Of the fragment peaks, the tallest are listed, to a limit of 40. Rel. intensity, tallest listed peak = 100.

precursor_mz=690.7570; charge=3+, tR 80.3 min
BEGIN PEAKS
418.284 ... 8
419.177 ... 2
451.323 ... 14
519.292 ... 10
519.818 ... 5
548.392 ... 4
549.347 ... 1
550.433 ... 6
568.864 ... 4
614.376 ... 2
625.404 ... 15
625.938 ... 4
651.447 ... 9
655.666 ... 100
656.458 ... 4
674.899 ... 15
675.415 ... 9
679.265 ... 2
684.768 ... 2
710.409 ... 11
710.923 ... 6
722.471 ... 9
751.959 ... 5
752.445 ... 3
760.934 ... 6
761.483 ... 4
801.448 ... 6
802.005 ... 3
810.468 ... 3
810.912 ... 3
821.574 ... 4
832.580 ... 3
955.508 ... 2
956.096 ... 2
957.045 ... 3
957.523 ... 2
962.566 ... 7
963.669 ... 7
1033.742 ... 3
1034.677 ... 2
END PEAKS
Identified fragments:
m/z 451.32: y1
m/z 651.45: y3
m/z 722.47: y4
m/z 821.57: y5
m/z 752.45: b4
m/z 519.29: b7²⁺
m/z 674.90: b10²⁺
m/z 710.41: b11²⁺
m/z 760.93: b12²⁺
m/z 810.47: b13²⁺
m/z 751.96: b12-H2O²⁺
m/z 801.45: b13-H2O²⁺
m/z 684.77: precursor-H2O³⁺
m/z 710.92: b11²⁺+i
Interpretation: [TMTpro]-RYAGIGDVIVATVK[TMTpro]
Chance of being right: 99%
Molecular formula: C82[13C]14H162N20[15N]4O25
Monoisotopic mass: 2069.2494 Da
Precursor error: -0.1 ppm
Intensity explained: 34%
Bonds covered: 7 of 13
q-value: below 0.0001
Protein match: Large ribosomal subunit protein uL14 (rplN, A0ABY3WDW2)
Measured neutral mass: 2069.249 Da

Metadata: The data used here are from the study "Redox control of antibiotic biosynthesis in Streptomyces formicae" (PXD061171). The sample originates from Streptomyces formicae. Conditions of this sample: material: whole-cell biomass; medium: SFM agar; time: 5 days growth. The protease used was trypsin. Peptides were fragmented with CID and the spectra were recorded on Orbitrap Eclipse.